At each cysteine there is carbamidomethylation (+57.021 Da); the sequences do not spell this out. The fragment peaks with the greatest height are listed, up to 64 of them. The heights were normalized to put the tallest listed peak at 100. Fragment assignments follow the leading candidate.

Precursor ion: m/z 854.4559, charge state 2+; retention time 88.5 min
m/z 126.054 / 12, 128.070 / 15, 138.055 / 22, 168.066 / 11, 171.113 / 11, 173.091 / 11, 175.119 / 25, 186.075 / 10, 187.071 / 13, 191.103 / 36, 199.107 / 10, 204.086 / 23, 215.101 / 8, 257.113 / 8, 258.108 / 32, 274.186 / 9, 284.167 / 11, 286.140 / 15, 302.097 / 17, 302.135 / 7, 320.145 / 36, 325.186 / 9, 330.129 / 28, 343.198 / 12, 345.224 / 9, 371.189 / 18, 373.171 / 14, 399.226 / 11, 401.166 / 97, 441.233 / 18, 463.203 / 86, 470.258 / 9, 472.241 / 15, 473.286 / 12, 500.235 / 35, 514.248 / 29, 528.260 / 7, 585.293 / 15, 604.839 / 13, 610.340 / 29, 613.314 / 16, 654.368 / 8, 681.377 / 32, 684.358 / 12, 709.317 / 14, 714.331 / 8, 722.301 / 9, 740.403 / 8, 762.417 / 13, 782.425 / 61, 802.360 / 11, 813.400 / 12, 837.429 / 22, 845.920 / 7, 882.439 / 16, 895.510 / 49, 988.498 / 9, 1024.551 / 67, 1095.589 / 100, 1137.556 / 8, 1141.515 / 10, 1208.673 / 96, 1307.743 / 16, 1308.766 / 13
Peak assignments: 175.119 [y1+ +R], 274.186 [y2+ +V], 345.224 [y3+ +A], 473.286 [y4+ +Q], 610.340 [y5+ +H], 681.377 [y6+ +A], 782.425 [y7+ +T], 895.510 [y8+ +L], 1024.551 [y9+ +E], 1095.589 [y10+ +A], 1208.673 [y11+ +L], 604.839 [y11++], 1307.743 [y12+ +V], 654.368 [y12++], 215.101 [b2+ +VD], 330.129 [b3+ +D], 401.166 [b4+ +A], 500.235 [b5+ +V], 613.314 [b6+ +L], 684.358 [b7+ +A], 813.400 [b8+ +E], 302.135 [a3+], 373.171 [a4+], 472.241 [a5+], 171.113 [internal-AV], 173.091 [internal-TA], 187.071 [internal-DA], 286.140 [internal-DAV], 302.097 [internal-DDA], 399.226 [internal-DAVL]
Peptide: VDDAVLAELTAHQAVR (0.99)
Mods: none; Elemental formula: C73H122N22O25; Precursor error: +1.2 ppm; Share of listed intensity explained: 59%; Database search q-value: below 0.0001; Observed mass: 1706.897 Da

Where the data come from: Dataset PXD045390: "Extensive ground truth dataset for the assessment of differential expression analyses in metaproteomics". Peptides were produced with trypsin as the protease. MS/MS on Orbitrap Exploris 480, fragmentation by HCD.